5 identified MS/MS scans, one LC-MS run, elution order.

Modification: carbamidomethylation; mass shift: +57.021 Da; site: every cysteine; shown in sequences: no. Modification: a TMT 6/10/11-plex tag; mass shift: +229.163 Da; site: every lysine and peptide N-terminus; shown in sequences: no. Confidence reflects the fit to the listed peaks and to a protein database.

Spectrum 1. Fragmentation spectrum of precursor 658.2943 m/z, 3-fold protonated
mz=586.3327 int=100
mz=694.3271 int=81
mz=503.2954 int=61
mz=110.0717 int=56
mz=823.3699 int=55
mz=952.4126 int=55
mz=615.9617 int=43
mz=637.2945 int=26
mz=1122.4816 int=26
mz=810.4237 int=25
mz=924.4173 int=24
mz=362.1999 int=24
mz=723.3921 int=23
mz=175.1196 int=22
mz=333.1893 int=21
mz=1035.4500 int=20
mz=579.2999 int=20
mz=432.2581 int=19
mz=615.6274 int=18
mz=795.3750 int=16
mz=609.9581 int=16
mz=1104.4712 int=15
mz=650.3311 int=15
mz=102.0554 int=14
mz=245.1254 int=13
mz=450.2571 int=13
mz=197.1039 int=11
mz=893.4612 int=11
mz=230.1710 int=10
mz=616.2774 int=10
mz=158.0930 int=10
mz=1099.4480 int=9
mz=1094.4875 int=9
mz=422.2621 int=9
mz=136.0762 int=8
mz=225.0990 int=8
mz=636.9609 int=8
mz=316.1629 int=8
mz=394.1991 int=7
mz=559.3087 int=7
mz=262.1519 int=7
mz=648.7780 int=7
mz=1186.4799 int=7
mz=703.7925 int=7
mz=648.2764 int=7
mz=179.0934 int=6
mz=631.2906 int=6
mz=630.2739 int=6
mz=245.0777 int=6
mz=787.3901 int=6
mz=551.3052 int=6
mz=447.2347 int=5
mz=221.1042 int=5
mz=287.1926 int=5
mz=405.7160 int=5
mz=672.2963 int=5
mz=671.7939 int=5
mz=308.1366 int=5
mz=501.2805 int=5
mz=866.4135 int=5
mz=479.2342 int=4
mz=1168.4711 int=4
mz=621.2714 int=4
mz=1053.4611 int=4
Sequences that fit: {"GYEDEEM(ox)SHM(ox)AVASR": "99%"}
Matched intensity: 77%; Bond coverage: 14 of 14; Protein's organism: Desulfitobacterium hafniense; Measured neutral mass: 1971.861 Da
Assigned peaks:
mz=586.3327 int=100 y6-CH4SO
mz=694.3271 int=81 b4
mz=503.2954 int=61 y5
mz=110.0717 int=56 immonium H
mz=823.3699 int=55 b5
mz=952.4126 int=55 b6
mz=615.9617 int=43 ?
mz=637.2945 int=26 ?
mz=1122.4816 int=26 b8-CH4SO
mz=810.4237 int=25 y8-CH4SO
mz=924.4173 int=24 a6
mz=362.1999 int=24 y7-CH4SO²⁺
mz=723.3921 int=23 y7-CH4SO
mz=175.1196 int=22 y1
mz=333.1893 int=21 y3
mz=1035.4500 int=20 b7-CH4SO
mz=579.2999 int=20 b3
mz=432.2581 int=19 y4
mz=615.6274 int=18 ?
mz=795.3750 int=16 a5
mz=609.9581 int=16 ?
mz=1104.4712 int=15 ?
mz=650.3311 int=15 y6
mz=102.0554 int=14 immonium E
mz=245.1254 int=13 y2-NH3
mz=450.2571 int=13 b2
mz=197.1039 int=11 internal SH-CO
mz=893.4612 int=11 ?
mz=230.1710 int=10 cleaved tag
mz=616.2774 int=10 ?
mz=158.0930 int=10 y1-NH3
mz=1099.4480 int=9 b7
mz=1094.4875 int=9 ?
mz=422.2621 int=9 a2
mz=136.0762 int=8 immonium Y
mz=225.0990 int=8 internal SH
mz=636.9609 int=8 p-CH4SO³⁺
mz=316.1629 int=8 y3-NH3
mz=394.1991 int=7 y7²⁺
mz=559.3087 int=7 ?
mz=262.1519 int=7 y2
mz=648.7780 int=7 ?
mz=1186.4799 int=7 b8
mz=703.7925 int=7 ?
mz=648.2764 int=7 ?
mz=179.0934 int=6 ?
mz=631.2906 int=6 ?
mz=630.2739 int=6 ?
mz=245.0777 int=6 internal ED
mz=787.3901 int=6 y7
mz=551.3052 int=6 a3
mz=447.2347 int=5 ?
mz=221.1042 int=5 ?
mz=287.1926 int=5 b1
mz=405.7160 int=5 ?
mz=672.2963 int=5 ?
mz=671.7939 int=5 ?
mz=308.1366 int=5 ?
mz=501.2805 int=5 ?
mz=866.4135 int=5 ?
mz=479.2342 int=4 ?
mz=1168.4711 int=4 b8-H2O
mz=621.2714 int=4 ?
mz=1053.4611 int=4 ?

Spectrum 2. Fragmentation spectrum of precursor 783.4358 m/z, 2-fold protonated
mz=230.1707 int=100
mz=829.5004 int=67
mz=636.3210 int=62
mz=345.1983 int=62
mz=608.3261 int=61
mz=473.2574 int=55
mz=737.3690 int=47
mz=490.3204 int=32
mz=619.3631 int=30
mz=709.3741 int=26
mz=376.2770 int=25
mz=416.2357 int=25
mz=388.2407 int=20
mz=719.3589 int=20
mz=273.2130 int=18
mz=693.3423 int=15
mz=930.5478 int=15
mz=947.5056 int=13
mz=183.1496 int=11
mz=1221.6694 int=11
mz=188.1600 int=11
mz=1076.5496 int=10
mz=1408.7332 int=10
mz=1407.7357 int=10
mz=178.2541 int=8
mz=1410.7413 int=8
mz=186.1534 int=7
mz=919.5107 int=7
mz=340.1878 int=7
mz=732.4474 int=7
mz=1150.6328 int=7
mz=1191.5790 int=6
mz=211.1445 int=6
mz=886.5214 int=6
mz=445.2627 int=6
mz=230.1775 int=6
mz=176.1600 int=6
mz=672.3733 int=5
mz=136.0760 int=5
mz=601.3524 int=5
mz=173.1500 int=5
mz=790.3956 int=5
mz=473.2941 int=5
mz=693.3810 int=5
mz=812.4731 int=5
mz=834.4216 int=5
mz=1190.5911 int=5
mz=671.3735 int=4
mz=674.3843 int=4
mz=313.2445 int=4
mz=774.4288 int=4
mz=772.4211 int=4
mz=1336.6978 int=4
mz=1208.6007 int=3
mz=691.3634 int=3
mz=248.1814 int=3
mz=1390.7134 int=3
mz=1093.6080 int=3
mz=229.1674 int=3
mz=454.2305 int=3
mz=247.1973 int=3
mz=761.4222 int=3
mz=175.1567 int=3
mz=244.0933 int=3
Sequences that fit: {"DAGYTPIENK": "99%"}
Matched intensity: 81%; Bond coverage: 9 of 9; Protein's organism: Desulfitobacterium hafniense; Measured neutral mass: 1564.857 Da
Assigned peaks:
mz=230.1707 int=100 cleaved tag
mz=829.5004 int=67 y5
mz=636.3210 int=62 b4
mz=345.1983 int=62 b1
mz=608.3261 int=61 a4
mz=473.2574 int=55 b3
mz=737.3690 int=47 b5
mz=490.3204 int=32 y2
mz=619.3631 int=30 y3
mz=709.3741 int=26 a5
mz=376.2770 int=25 y1
mz=416.2357 int=25 b2
mz=388.2407 int=20 a2
mz=719.3589 int=20 b5-H2O
mz=273.2130 int=18 ?
mz=693.3423 int=15 ?
mz=930.5478 int=15 y6
mz=947.5056 int=13 b7
mz=183.1496 int=11 internal PI-CO
mz=1221.6694 int=11 y9
mz=188.1600 int=11 ?
mz=1076.5496 int=10 b8
mz=1408.7332 int=10 ?
mz=1407.7357 int=10 ?
mz=178.2541 int=8 ?
mz=1410.7413 int=8 ?
mz=186.1534 int=7 ?
mz=919.5107 int=7 a7
mz=340.1878 int=7 internal PIE
mz=732.4474 int=7 y4
mz=1150.6328 int=7 y8
mz=1191.5790 int=6 ?
mz=211.1445 int=6 internal PI
mz=886.5214 int=6 ?
mz=445.2627 int=6 a3
mz=230.1775 int=6 ?
mz=176.1600 int=6 ?
mz=672.3733 int=5 ?
mz=136.0760 int=5 immonium Y
mz=601.3524 int=5 y3-H2O
mz=173.1500 int=5 ?
mz=790.3956 int=5 ?
mz=473.2941 int=5 y2-NH3
mz=693.3810 int=5 ?
mz=812.4731 int=5 y5-NH3
mz=834.4216 int=5 b6
mz=1190.5911 int=5 b9
mz=671.3735 int=4 ?
mz=674.3843 int=4 ?
mz=313.2445 int=4 ?
mz=774.4288 int=4 p-H2O²⁺
mz=772.4211 int=4 ?
mz=1336.6978 int=4 ?
mz=1208.6007 int=3 ?
mz=691.3634 int=3 ?
mz=248.1814 int=3 ?
mz=1390.7134 int=3 ?
mz=1093.6080 int=3 y7
mz=229.1674 int=3 ?
mz=454.2305 int=3 internal PIEN
mz=247.1973 int=3 ?
mz=761.4222 int=3 ?
mz=175.1567 int=3 ?
mz=244.0933 int=3 internal EN

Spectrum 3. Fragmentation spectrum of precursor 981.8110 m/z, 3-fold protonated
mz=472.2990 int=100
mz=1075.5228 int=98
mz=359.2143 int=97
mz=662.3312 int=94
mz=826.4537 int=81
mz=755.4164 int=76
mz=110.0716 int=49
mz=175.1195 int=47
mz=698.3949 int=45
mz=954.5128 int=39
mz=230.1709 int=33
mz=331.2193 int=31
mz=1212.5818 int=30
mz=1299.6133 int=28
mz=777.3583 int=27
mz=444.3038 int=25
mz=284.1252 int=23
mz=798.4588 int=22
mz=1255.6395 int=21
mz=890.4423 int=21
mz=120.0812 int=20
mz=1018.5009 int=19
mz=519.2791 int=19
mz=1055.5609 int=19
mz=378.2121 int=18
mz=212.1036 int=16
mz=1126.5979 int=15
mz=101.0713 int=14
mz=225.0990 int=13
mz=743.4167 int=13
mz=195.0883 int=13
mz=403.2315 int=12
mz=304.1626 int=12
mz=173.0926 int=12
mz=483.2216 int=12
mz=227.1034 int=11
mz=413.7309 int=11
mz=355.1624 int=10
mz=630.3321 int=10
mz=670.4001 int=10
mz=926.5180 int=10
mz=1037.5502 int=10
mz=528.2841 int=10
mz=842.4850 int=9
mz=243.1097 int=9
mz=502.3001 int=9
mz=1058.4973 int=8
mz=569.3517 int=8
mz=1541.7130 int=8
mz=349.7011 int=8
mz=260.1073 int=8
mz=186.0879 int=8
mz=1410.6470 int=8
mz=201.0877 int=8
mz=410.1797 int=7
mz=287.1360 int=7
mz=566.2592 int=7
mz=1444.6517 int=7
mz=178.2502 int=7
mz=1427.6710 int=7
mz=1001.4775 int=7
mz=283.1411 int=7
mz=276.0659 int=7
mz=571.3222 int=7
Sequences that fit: {"ELPEGAQTAEFNQSHGQIDCVVER": "99%"}
Matched intensity: 90%; Bond coverage: 23 of 23; Protein's organism: Desulfitobacterium hafniense; Measured neutral mass: 2942.411 Da
Assigned peaks:
mz=472.2990 int=100 b2
mz=1075.5228 int=98 y9
mz=359.2143 int=97 b1
mz=662.3312 int=94 y5
mz=826.4537 int=81 b6
mz=755.4164 int=76 b5
mz=110.0716 int=49 immonium H
mz=175.1195 int=47 y1
mz=698.3949 int=45 b4
mz=954.5128 int=39 b7
mz=230.1709 int=33 cleaved tag
mz=331.2193 int=31 a1
mz=1212.5818 int=30 y10
mz=1299.6133 int=28 y11
mz=777.3583 int=27 y6
mz=444.3038 int=25 a2
mz=284.1252 int=23 internal PEG
mz=798.4588 int=22 a6
mz=1255.6395 int=21 b10
mz=890.4423 int=21 y7
mz=120.0812 int=20 immonium F
mz=1018.5009 int=19 y8
mz=519.2791 int=19 ?
mz=1055.5609 int=19 b8
mz=378.2121 int=18 ?
mz=212.1036 int=16 ?
mz=1126.5979 int=15 b9
mz=101.0713 int=14 immonium Q
mz=225.0990 int=13 internal SH
mz=743.4167 int=13 ?
mz=195.0883 int=13 internal HG
mz=403.2315 int=12 y3
mz=304.1626 int=12 y2
mz=173.0926 int=12 internal TA
mz=483.2216 int=12 internal PEGAQ
mz=227.1034 int=11 internal PE
mz=413.7309 int=11 ?
mz=355.1624 int=10 internal PEGA
mz=630.3321 int=10 ?
mz=670.4001 int=10 a4
mz=926.5180 int=10 a7
mz=1037.5502 int=10 b8-H2O
mz=528.2841 int=10 ?
mz=842.4850 int=9 ?
mz=243.1097 int=9 internal NQ
mz=502.3001 int=9 y4
mz=1058.4973 int=8 y9-NH3
mz=569.3517 int=8 b3
mz=1541.7130 int=8 y13
mz=349.7011 int=8 ?
mz=260.1073 int=8 internal CV
mz=186.0879 int=8 internal GQ
mz=1410.6470 int=8 y12-NH3
mz=201.0877 int=8 internal AE
mz=410.1797 int=7 internal QSHG
mz=287.1360 int=7 y2-NH3
mz=566.2592 int=7 ?
mz=1444.6517 int=7 ?
mz=178.2502 int=7 ?
mz=1427.6710 int=7 y12
mz=1001.4775 int=7 y8-NH3
mz=283.1411 int=7 ?
mz=276.0659 int=7 internal DC
mz=571.3222 int=7 ?

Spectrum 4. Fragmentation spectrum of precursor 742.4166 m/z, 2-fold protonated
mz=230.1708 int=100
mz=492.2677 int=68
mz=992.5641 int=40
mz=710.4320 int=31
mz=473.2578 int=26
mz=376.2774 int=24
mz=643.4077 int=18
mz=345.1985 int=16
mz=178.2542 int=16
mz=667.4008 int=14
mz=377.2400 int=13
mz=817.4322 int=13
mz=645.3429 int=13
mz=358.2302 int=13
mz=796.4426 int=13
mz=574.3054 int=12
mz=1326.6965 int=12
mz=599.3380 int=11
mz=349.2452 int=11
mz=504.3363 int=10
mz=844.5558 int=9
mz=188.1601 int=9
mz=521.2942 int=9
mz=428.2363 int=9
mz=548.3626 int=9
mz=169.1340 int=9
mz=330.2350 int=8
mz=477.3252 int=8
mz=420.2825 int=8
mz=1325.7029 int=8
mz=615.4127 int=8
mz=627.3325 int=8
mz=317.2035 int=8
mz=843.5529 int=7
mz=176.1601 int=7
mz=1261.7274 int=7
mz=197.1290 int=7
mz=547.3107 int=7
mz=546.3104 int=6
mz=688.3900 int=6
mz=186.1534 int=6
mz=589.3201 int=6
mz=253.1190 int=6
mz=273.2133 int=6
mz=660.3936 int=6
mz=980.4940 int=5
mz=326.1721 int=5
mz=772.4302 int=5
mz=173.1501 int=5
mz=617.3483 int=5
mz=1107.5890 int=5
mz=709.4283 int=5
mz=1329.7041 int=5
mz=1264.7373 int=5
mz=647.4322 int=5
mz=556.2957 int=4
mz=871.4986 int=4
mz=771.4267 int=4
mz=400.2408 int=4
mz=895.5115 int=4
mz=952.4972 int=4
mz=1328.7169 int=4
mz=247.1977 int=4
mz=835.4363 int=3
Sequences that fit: {"FDPVEYQK": "99%"}
Matched intensity: 47%; Bond coverage: 7 of 7; Protein's organism: Desulfitobacterium hafniense; Measured neutral mass: 1482.819 Da
Assigned peaks:
mz=230.1708 int=100 cleaved tag
mz=492.2677 int=68 b2
mz=992.5641 int=40 y6
mz=710.4320 int=31 ?
mz=473.2578 int=26 ?
mz=376.2774 int=24 y1
mz=643.4077 int=18 ?
mz=345.1985 int=16 ?
mz=178.2542 int=16 ?
mz=667.4008 int=14 y3
mz=377.2400 int=13 b1
mz=817.4322 int=13 b5
mz=645.3429 int=13 ?
mz=358.2302 int=13 ?
mz=796.4426 int=13 y4
mz=574.3054 int=12 ?
mz=1326.6965 int=12 ?
mz=599.3380 int=11 ?
mz=349.2452 int=11 a1
mz=504.3363 int=10 y2
mz=844.5558 int=9 ?
mz=188.1601 int=9 ?
mz=521.2942 int=9 ?
mz=428.2363 int=9 ?
mz=548.3626 int=9 ?
mz=169.1340 int=9 ?
mz=330.2350 int=8 ?
mz=477.3252 int=8 ?
mz=420.2825 int=8 ?
mz=1325.7029 int=8 ?
mz=615.4127 int=8 ?
mz=627.3325 int=8 ?
mz=317.2035 int=8 ?
mz=843.5529 int=7 ?
mz=176.1601 int=7 ?
mz=1261.7274 int=7 ?
mz=197.1290 int=7 ?
mz=547.3107 int=7 ?
mz=546.3104 int=6 ?
mz=688.3900 int=6 b4
mz=186.1534 int=6 ?
mz=589.3201 int=6 b3
mz=253.1190 int=6 ?
mz=273.2133 int=6 ?
mz=660.3936 int=6 a4
mz=980.4940 int=5 b6
mz=326.1721 int=5 internal PVE
mz=772.4302 int=5 ?
mz=173.1501 int=5 ?
mz=617.3483 int=5 ?
mz=1107.5890 int=5 y7
mz=709.4283 int=5 ?
mz=1329.7041 int=5 ?
mz=1264.7373 int=5 ?
mz=647.4322 int=5 ?
mz=556.2957 int=4 ?
mz=871.4986 int=4 ?
mz=771.4267 int=4 ?
mz=400.2408 int=4 ?
mz=895.5115 int=4 y5
mz=952.4972 int=4 a6
mz=1328.7169 int=4 ?
mz=247.1977 int=4 ?
mz=835.4363 int=3 ?

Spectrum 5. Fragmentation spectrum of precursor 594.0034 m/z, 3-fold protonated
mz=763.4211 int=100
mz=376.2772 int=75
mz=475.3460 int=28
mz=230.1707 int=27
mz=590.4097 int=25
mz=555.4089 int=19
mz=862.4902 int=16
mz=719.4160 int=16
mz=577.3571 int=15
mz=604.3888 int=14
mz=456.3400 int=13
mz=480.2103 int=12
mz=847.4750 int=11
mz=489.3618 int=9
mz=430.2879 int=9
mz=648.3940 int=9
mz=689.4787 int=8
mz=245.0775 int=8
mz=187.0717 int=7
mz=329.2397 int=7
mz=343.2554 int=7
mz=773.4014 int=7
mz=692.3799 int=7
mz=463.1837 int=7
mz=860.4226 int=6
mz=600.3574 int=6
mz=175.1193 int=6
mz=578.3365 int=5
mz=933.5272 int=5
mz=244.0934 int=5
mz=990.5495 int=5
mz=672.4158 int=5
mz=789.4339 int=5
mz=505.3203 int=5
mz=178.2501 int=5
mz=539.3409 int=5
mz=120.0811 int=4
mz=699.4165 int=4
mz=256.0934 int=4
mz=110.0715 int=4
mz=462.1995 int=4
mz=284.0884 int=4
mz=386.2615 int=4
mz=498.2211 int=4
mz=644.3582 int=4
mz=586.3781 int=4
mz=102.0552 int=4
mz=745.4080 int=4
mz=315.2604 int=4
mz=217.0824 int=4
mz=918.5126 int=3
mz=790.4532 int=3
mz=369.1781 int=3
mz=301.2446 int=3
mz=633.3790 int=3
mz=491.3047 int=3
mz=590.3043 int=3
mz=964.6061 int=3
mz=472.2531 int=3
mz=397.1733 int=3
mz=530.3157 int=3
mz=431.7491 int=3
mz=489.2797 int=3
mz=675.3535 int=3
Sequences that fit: {"VTFADVAGADEVK": "99%"}
Matched intensity: 63%; Bond coverage: 12 of 12; Protein's organism: Desulfitobacterium hafniense; Measured neutral mass: 1778.988 Da
Assigned peaks:
mz=763.4211 int=100 b5
mz=376.2772 int=75 y1
mz=475.3460 int=28 y2
mz=230.1707 int=27 cleaved tag
mz=590.4097 int=25 ?
mz=555.4089 int=19 ?
mz=862.4902 int=16 b6
mz=719.4160 int=16 y4
mz=577.3571 int=15 b3
mz=604.3888 int=14 y3
mz=456.3400 int=13 ?
mz=480.2103 int=12 ?
mz=847.4750 int=11 y6
mz=489.3618 int=9 ?
mz=430.2879 int=9 b2
mz=648.3940 int=9 b4
mz=689.4787 int=8 ?
mz=245.0775 int=8 internal DE
mz=187.0717 int=7 internal AD
mz=329.2397 int=7 b1
mz=343.2554 int=7 ?
mz=773.4014 int=7 ?
mz=692.3799 int=7 ?
mz=463.1837 int=7 ?
mz=860.4226 int=6 ?
mz=600.3574 int=6 ?
mz=175.1193 int=6 ?
mz=578.3365 int=5 ?
mz=933.5272 int=5 b7
mz=244.0934 int=5 internal GAD
mz=990.5495 int=5 b8
mz=672.4158 int=5 ?
mz=789.4339 int=5 ?
mz=505.3203 int=5 ?
mz=178.2501 int=5 ?
mz=539.3409 int=5 ?
mz=120.0811 int=4 immonium F
mz=699.4165 int=4 ?
mz=256.0934 int=4 ?
mz=110.0715 int=4 ?
mz=462.1995 int=4 ?
mz=284.0884 int=4 ?
mz=386.2615 int=4 ?
mz=498.2211 int=4 ?
mz=644.3582 int=4 ?
mz=586.3781 int=4 y3-H2O
mz=102.0552 int=4 immonium E
mz=745.4080 int=4 b5-H2O
mz=315.2604 int=4 ?
mz=217.0824 int=4 internal DE-CO
mz=918.5126 int=3 y7
mz=790.4532 int=3 y5
mz=369.1781 int=3 ?
mz=301.2446 int=3 a1
mz=633.3790 int=3 ?
mz=491.3047 int=3 ?
mz=590.3043 int=3 ?
mz=964.6061 int=3 ?
mz=472.2531 int=3 ?
mz=397.1733 int=3 ?
mz=530.3157 int=3 ?
mz=431.7491 int=3 ?
mz=489.2797 int=3 ?
mz=675.3535 int=3 ?

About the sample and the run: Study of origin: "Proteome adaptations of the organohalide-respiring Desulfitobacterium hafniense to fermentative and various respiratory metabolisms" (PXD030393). The analysed material came from Desulfitobacterium hafniense DCB-2. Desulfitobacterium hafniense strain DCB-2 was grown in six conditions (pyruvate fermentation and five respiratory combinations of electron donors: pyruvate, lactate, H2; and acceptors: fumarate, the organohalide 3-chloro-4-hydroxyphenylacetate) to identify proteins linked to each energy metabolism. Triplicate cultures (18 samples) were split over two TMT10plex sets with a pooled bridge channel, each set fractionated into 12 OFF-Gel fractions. Sample conditions: strain: DCB-2; material: cells; extract: OFF-Gel peptide fraction; fraction: 01. Proteolysis was carried out with trypsin. Measured on Orbitrap Fusion Lumos (HCD).